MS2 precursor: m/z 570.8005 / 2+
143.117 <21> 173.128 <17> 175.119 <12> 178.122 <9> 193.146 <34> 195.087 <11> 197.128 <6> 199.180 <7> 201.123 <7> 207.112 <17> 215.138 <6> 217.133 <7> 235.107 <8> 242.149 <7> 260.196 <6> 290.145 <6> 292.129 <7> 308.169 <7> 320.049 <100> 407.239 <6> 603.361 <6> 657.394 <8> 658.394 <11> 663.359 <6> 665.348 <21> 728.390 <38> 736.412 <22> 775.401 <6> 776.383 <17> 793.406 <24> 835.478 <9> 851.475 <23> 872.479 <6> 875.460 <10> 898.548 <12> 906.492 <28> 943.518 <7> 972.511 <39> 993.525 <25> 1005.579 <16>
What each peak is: y2 260.196; y5 665.348; y6 793.406; y7 906.492; y8 993.525; b2 235.107; y6-H2O 775.401; y6-NH3 776.383; a2 207.112
ID: FSLQFEELK, 99%
Modifications: none
Chemical formula: C54H81N11O16
Share of listed intensity explained: 24%
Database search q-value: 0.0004
Observed mass: 1139.586 Da
Residues the ladder does not order: F5-E7, L8-K9

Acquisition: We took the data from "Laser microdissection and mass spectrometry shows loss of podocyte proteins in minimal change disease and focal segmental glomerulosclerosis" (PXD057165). Sample organism: Homo sapiens. Experimental condition: material: kidney glomeruli (laser-microdissected, FFPE biopsy); clinical group: control (time zero kidney transplant). The protein sample was treated with trypsin for digestion. Data were collected on Q Exactive.